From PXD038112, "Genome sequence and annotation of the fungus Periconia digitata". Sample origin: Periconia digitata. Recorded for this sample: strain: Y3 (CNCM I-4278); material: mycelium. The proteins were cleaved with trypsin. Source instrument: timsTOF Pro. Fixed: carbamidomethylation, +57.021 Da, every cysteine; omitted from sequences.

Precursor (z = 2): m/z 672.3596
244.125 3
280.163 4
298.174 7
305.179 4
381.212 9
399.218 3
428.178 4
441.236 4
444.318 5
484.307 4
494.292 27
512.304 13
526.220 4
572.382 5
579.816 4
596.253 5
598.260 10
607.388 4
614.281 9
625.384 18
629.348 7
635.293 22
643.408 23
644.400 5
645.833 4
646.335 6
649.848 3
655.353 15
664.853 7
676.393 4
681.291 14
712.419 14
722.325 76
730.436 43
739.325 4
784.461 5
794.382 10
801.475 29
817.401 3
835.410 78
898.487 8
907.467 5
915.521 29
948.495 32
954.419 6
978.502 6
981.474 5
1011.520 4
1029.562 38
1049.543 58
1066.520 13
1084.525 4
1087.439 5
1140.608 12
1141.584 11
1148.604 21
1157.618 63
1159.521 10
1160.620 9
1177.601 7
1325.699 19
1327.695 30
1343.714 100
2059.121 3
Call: SVGANNASAQALLK
Reliability: 99%
PTMs: none | Molecular formula: C56H98N18O20 | Calculated monoisotopic mass: 1342.7205 Da | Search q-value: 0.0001 | Protein's organism: Periconia digitata | Peptide ends: one end was not made by the enzyme | Order not fixed by the main ion series: S1-V2, A11-L12, L13-K14
Fragment matches:
244.125 → b3
444.318 → y4
526.220 → b6-NH3
572.382 → y5
614.281 → b7
643.408 → y6
712.419 → y7-H2O
730.436 → y7
784.461 → y8-NH3
801.475 → y8
898.487 → y9-NH3
915.521 → y9
954.419 → b11-NH3
1029.562 → y10
1066.520 → b12-H2O
1084.525 → b12
1140.608 → y12-NH3
1157.618 → y12
1343.714 → prec